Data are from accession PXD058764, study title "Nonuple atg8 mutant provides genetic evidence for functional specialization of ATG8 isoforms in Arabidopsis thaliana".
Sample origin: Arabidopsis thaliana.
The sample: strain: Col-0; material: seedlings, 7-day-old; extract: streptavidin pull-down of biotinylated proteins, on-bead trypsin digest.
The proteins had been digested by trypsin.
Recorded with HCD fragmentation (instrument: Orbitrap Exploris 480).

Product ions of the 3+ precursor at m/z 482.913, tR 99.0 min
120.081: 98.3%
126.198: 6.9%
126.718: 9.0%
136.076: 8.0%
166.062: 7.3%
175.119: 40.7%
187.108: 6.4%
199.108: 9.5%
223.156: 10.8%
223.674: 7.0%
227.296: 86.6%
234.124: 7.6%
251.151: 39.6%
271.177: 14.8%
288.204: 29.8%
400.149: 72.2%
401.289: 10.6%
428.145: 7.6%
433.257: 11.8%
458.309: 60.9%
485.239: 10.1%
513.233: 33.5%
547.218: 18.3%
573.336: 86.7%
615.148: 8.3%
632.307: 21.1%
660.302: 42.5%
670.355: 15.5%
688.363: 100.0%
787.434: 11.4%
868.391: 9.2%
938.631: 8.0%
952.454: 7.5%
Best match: LHC(mmts)IFVDN(deam)GLLR (prob. 99%)
PTMs: methylthio (MMTS) blocking on C3 and deamidation on N8 | Formula: C64H103N17O17S2 | Explained intensity: 78%
Identified fragments: immonium F 120.081, y1 175.119, a2 223.156, b2 251.151, y2-NH3 271.177, y2 288.204, b3 400.149, y3 401.289, y4 458.309, a4 485.239, b4 513.233, internal-HC(mmts)IF 547.218, y5 573.336, a5 632.307, b5 660.302, y6-H2O 670.355, y6 688.363, y7 787.434